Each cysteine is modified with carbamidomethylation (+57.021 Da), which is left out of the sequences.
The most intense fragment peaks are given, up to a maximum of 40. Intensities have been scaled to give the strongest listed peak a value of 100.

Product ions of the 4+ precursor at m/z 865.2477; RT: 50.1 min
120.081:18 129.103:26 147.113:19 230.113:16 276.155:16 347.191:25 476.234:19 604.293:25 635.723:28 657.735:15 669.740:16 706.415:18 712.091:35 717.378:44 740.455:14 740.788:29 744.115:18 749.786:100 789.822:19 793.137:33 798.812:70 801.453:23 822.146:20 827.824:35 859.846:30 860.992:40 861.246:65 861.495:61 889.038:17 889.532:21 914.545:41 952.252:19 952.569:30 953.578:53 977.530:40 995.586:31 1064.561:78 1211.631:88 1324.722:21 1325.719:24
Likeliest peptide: ALTSKTNRRFVKKFVKTQLFSLFIQEAEK
Confidence: highly likely, 90%
Other candidates: none
Formula: C160H261N43O42
Monoisotopic mass: 3456.9609 Da
Error: +0.2 ppm
Explained intensity: 72%
Backbone bonds with an ion: 12 of 28
Source protein: DENN domain-containing protein 2D (DENND2D, Q9H6A0)
Residues: 412-440
Taxon: Homo sapiens
Measured neutral mass: 3456.962 Da
Assigned peaks: 749.79 [b19^3], 1211.63 [y10], 1064.56 [y9], 798.81 [b20^3], 861.25 [parent-NH3^4+i], 861.50 [parent-NH3^4+2i], 717.38 [y6], 914.55 [b23^3], 860.99 [parent-NH3^4], 977.53 [y8], 827.82 [b21^3], 712.09 [b18^3], 635.72 [b16^3], 129.10 [y1-H2O], 347.19 [y3], 604.29 [y5], 1325.72 [y11+i], 889.53 [b15^2+i], 1324.72 [y11], 476.23 [y4], 147.11 [y1], 120.08 [F immonium], 889.04 [b15^2], 230.11 [internal-TQ], 276.16 [y2]

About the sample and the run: Taxon: Homo sapiens. The sample was digested using trypsin. Ion dissociation was performed by HCD.